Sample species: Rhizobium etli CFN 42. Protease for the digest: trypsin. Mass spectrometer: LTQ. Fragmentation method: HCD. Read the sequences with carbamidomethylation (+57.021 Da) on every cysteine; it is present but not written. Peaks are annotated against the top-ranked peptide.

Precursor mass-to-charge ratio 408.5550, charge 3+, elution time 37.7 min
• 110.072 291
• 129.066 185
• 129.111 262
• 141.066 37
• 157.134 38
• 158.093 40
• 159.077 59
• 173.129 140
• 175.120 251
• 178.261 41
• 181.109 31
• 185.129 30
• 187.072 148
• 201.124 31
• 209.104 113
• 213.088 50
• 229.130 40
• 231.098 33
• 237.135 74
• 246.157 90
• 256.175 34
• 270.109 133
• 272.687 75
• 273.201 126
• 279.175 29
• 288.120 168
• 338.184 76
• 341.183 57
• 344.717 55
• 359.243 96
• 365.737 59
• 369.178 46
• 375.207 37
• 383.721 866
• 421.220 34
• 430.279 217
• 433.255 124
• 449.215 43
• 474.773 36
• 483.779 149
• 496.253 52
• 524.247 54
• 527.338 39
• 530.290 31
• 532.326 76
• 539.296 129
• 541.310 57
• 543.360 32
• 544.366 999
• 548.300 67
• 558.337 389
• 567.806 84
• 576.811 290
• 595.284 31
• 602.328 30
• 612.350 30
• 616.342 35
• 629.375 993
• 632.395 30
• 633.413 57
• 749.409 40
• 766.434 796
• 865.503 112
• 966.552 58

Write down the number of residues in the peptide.
Residues: 12.

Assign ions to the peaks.
175.12 -> y1 | 246.16 -> y2 | 359.24 -> y3 | 430.28 -> y4 | 558.34 -> y5 | 629.38 -> y6 | 766.43 -> y7 | 383.72 -> y7++ | 865.50 -> y8 | 433.26 -> y8++ | 966.55 -> y9 | 483.78 -> y9++ | 548.30 -> y10++ | 576.81 -> y11++ | 129.07 -> b2 | 595.28 -> b6 | 158.09 -> y1-NH3 | 229.13 -> y2-NH3 | 541.31 -> y5-NH3 | 612.35 -> y6-NH3 | 749.41 -> y7-NH3 | 375.21 -> y7-NH3++ | 474.77 -> y9-H2O++ | 539.30 -> y10-H2O++ | 567.81 -> y11-H2O++ | 157.13 -> int. AL-CO | 159.08 -> int. GE-CO | 173.13 -> int. TV-CO | 181.11 -> int. HA-CO | 185.13 -> int. AL | 187.07 -> int. GE | 201.12 -> int. TV | 209.10 -> int. HA | 213.09 -> int. ET-H2O | 231.10 -> int. ET | 237.14 -> int. VH | 270.11 -> int. GET-H2O | 288.12 -> int. GET | 338.18 -> int. TVH | 110.07 -> imm(H)

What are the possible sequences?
{"AGETVHAQALAR": "very strong, 99%"}

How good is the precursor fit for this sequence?
theoretical_mz=408.5546; error=+1.1 ppm.

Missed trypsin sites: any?
Count: 0.

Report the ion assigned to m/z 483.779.
The peak at m/z 483.779 is the ion y9++, which here means the last 9 residues (TVHAQALAR), charge 2+.